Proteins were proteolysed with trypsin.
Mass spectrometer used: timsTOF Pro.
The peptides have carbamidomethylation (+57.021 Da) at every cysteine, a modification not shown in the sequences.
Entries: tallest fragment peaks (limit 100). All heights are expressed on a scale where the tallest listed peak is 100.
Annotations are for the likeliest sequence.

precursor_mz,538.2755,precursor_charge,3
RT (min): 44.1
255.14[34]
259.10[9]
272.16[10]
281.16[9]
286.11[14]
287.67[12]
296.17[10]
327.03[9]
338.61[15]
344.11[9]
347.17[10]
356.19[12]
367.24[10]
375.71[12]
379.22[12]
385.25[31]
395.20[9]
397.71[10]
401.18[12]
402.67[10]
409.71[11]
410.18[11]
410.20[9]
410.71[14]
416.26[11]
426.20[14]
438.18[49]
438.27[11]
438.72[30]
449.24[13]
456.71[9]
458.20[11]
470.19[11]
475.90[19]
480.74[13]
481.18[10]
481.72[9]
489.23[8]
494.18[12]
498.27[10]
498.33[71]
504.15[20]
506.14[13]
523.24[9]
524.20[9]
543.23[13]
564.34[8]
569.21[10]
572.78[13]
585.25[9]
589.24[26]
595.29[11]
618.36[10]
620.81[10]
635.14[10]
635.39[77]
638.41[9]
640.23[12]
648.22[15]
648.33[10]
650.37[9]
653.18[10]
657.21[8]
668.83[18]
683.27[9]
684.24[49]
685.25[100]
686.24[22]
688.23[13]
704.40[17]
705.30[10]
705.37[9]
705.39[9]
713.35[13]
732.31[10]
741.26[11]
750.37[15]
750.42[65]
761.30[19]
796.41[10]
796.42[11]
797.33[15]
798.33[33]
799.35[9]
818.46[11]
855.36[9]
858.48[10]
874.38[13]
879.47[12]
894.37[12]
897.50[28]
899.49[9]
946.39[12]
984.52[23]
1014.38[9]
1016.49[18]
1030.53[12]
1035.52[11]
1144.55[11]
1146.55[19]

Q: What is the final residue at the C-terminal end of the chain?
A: Arginine (R).

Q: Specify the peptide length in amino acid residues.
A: Peptide length = 14 residues.

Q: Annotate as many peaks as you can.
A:
- y2, 272.16
- y3, 385.25
- y4, 498.33
- y5, 635.39
- y6, 750.42
- y6^2, 375.71
- y7, 897.50
- y7^2, 449.24
- y8, 984.52
- y9, 1144.55
- y9^2, 572.78
- y13^2, 750.37
- b4, 356.19
- y2-NH3, 255.14
- y3-H2O, 367.24
- y5-NH3, 618.36
- y10-NH3^2, 620.81
- y12-NH3^2, 713.35
- b3-H2O, 281.16

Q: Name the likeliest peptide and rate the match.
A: LGQGLCSFN(deam)HLLPR 99%

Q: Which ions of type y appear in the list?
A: y2, y3, y4, y5, y6, y7, y8, y9 and y13.

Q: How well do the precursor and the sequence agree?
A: The mass error is -9.0 ppm, as the calculated m/z is 538.2803.

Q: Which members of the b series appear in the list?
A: b4.